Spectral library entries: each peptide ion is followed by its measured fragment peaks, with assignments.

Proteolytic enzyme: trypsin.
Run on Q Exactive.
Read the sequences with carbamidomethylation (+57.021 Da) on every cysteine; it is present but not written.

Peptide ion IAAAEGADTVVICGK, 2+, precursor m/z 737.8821
[101.072,2];[102.056,7] immonium E;[115.087,21] int(AA-CO);
[120.081,12];[129.103,25] y_1-H2O;[130.087,4] y_1-NH3;
[143.082,27] int(AA);[147.112,7] y_1;[155.081,4];
[157.134,41] a_2;[169.098,3];[173.093,3] int(AE-CO);
[183.147,2];[185.129,100] b_2;[185.165,3];
[186.087,3];[187.070,4] int(EG);[201.087,17] int(AE);
[204.134,20] y_2;[211.144,10];[214.118,13] int(AAA);
[217.082,3] int(DT);[233.165,8];[256.166,56] b_3;
[258.108,6] int(AEG);[272.124,6] int(AAE);[274.123,4] int(IC);
[274.552,2];[283.175,4];[298.139,4] int(DTV-H2O);
[299.211,2];[304.425,3];[316.149,5] int(DTV);
[327.131,3];[327.202,4] b_4;[329.146,4] int(AAEG);
[343.162,11] int(AAAE);[345.140,5] int(GADT);[347.142,3] y_3-NH3;
[364.165,77] y_3;[367.256,2];[373.136,4] int(EGAD);
[385.209,2];[426.201,5];[443.959,8];
[444.208,4];[456.170,5];[477.249,48] y_4;
[479.245,4];[543.278,6];[555.236,5];
[563.355,5];[576.319,30] y_5;[629.331,3];
[654.317,4];[767.404,3];[776.432,6] y_7;
[864.716,3];[891.459,10] y_8;[1007.557,8];
[1019.509,17] y_10;[1020.527,6];[1148.541,5];
[1207.853,4]
Probability: 0.99

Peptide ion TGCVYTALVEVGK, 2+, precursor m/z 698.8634
[101.072,4];[110.072,11];[120.082,20];
[129.067,3];[129.102,27] y_1-H2O;[131.082,7] a_2;
[133.043,100] immonium C(cam);[136.076,21] immonium Y;[141.103,8];
[147.113,16] y_1;[157.133,3];[159.077,16] b_2;
[175.119,4];[176.103,15];[197.129,4];
[199.181,11];[200.140,6];[201.124,7];
[204.135,41] y_2;[213.160,4];[218.060,7];
[226.120,4];[227.175,7];[228.098,53];
[228.133,3];[229.119,7];[232.112,33];
[235.108,4];[237.123,4];[247.107,3];
[259.165,15];[260.107,8];[263.140,3];
[265.118,4];[284.197,8] int(ALV);[286.176,12] y_3-NH3;
[291.113,13] a_3;[301.096,3] b_3-H2O;[303.203,26] y_3;
[318.146,14] int(YTA-H2O);[319.108,50] b_3;[327.168,13];
[330.182,9];[336.155,9] int(YTA);[342.203,5] int(LVE);
[351.203,11];[371.240,12];[385.247,10] int(TALV);
[413.241,4] int(ALVE);[414.237,13] y_4-H2O;[418.171,3];
[432.246,25] y_4;[443.035,4];[449.238,6] int(YTAL);
[514.289,7] y_5-NH3;[530.293,3];[531.318,14] y_5;
[548.306,7];[632.326,4];[644.398,6] y_6;
[677.348,7];[715.431,11] y_7;[816.482,14] y_8;
[979.548,20] y_9
Probability: 0.99

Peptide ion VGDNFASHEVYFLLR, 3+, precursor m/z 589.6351
[110.072,76] immonium H;[116.071,4];[120.081,85] immonium F;
[127.050,8];[129.103,30] a_2;[130.065,12];
[130.086,9];[136.076,43] immonium Y;[145.060,5] int(GD-CO);
[147.113,11];[157.097,23] b_2;[158.092,5] y_1-NH3;
[173.056,11] int(GD);[175.119,52] y_1;[185.056,4];
[197.103,7] int(SH-CO);[199.181,10] int(LL-CO);[201.124,4];
[203.103,4];[225.099,24] int(SH);[227.175,3] int(LL);
[230.077,26] int(DN);[233.165,5] int(FL-CO);[234.123,18] int(NF-CO);
[239.114,5] int(HE-CO);[261.159,4] int(FL);[262.118,11] int(NF);
[263.140,3] int(VY);[267.109,17] int(HE);[271.176,13] y_2-NH3;
[272.125,6] b_3;[287.099,19] int(GDN);[288.202,13] y_2;
[296.134,8] int(ASH);[311.139,9] int(YF);[317.176,27];
[341.146,4];[354.140,21] int(SHE);[366.179,4] int(HEV);
[371.135,7];[389.144,6];[401.286,14] y_3;
[406.174,16] b_8-NH3 2+;[410.208,4] int(VYF);[425.178,10] int(ASHE);
[443.930,6];[453.209,4] int(SHEV);[475.313,10];
[548.356,32] y_4;[617.831,5] y_10 2+;[691.361,9] y_11 2+;
[711.420,68] y_5;[733.313,4];[810.487,79] y_6;
[834.907,4];[858.333,4];[939.529,98] y_7;
[1076.594,100] y_8;[1078.612,3];[1163.622,89] y_9;
[1234.662,18] y_10;[1235.645,15];[1236.666,9];
[1667.803,16] y_14
Probability: 0.99

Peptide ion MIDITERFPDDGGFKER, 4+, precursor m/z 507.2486
[104.053,58] immonium M;[110.072,12];[112.087,9] immonium R-NH3;
[115.087,5];[120.081,55] immonium F;[129.103,38];
[130.086,7];[136.076,19];[141.102,11];
[143.118,6];[147.113,9];[156.102,9];
[157.134,5];[158.091,4] y_1-NH3;[169.134,6];
[171.149,10];[172.115,56];[175.119,44] y_1;
[183.113,10];[185.128,3];[199.180,46];
[201.123,100] int(ID-CO);[203.120,13];[215.139,6] int(IT);
[217.137,81] a_2;[227.176,12];[229.118,13] int(ID);
[231.097,3] int(TE);[231.117,3];[243.133,10];
[245.130,10] b_2;[304.162,8] y_2;[361.219,3];
[370.172,6];[381.214,10];[384.202,6];
[387.199,6] int(TER);[406.196,8];[432.257,33] y_3;
[544.275,8];[545.338,5];[579.329,3] y_4;
[615.309,5];[673.317,12];[693.367,53] y_6;
[718.339,5] y_12-NH3 2+;[746.343,13];[785.488,3];
[786.403,25];[788.396,4];[808.395,30] y_7;
[861.368,16];[900.482,6];[974.452,13];
[1020.470,13] y_9;[1167.522,8] y_10;[1323.640,13] y_11;
[1452.677,21] y_12;[1509.700,9];[1536.715,13] y_13-NH3;
[1553.732,97] y_13;[1666.806,16] y_14;[1781.842,20] y_15;
[1783.824,10]
Probability: 0.99